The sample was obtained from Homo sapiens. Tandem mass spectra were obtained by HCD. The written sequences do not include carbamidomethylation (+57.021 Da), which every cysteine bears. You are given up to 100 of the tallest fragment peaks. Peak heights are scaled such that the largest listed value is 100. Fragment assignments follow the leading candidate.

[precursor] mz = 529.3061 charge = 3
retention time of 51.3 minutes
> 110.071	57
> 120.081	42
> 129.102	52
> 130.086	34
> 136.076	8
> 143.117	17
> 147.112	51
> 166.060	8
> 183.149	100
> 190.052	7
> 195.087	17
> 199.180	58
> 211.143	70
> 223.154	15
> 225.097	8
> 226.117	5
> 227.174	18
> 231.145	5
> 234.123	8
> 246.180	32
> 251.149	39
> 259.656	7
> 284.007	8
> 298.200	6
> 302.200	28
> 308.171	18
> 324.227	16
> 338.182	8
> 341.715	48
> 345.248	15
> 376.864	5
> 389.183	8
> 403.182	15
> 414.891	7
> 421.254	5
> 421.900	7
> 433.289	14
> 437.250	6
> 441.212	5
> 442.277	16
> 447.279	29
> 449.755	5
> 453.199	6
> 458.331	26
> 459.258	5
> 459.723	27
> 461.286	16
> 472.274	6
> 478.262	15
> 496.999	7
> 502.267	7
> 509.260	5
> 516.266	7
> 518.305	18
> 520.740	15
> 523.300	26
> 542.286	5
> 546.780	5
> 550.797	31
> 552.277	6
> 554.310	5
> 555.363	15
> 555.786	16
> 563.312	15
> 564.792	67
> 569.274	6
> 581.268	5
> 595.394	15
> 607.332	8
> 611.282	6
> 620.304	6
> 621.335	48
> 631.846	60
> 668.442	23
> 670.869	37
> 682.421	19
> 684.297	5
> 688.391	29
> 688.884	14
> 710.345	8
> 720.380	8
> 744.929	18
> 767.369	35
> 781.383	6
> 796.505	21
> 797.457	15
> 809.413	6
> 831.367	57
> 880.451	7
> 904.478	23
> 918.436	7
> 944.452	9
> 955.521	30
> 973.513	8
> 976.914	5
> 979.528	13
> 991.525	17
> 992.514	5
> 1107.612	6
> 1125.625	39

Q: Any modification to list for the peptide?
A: None.

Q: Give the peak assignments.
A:
m/z 147.112: y1
m/z 246.180: y2
m/z 345.248: y3
m/z 458.331: y4
m/z 595.394: y5
m/z 298.200: y5 2+
m/z 682.421: y6
m/z 341.715: y6 2+
m/z 797.457: y7
m/z 449.755: y8 2+
m/z 955.521: y9
m/z 478.262: y9 2+
m/z 1125.625: y11
m/z 563.312: y11 2+
m/z 631.846: y12 2+
m/z 688.391: y13 2+
m/z 459.258: y13 3+
m/z 744.929: y14 2+
m/z 211.143: b2
m/z 324.227: b3
m/z 461.286: b4
m/z 231.145: b4 2+
m/z 518.305: b5
m/z 259.656: b5 2+
m/z 904.478: b9
m/z 991.525: b10
m/z 564.792: b11 2+
m/z 621.335: b12 2+
m/z 670.869: b13 2+
m/z 129.102: y1-H2O
m/z 130.086: y1-NH3
m/z 1107.612: y11-H2O
m/z 554.310: y11-H2O 2+
m/z 973.513: b10-H2O
m/z 555.786: b11-H2O 2+
m/z 183.149: a2
m/z 433.289: a4
m/z 523.300: prec-H2O 3+
m/z 195.087: int HG
m/z 199.180: int IL-CO
m/z 223.154: int LH-CO
m/z 225.097: int SH
m/z 227.174: int IL
m/z 251.149: int LH
m/z 308.171: int LHG
m/z 338.182: int SHL
m/z 421.254: int ILHG
m/z 437.250: int SHLV
m/z 110.071: imm(H)

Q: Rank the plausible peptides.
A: PILHGLGTDSHLVVK - high, 99%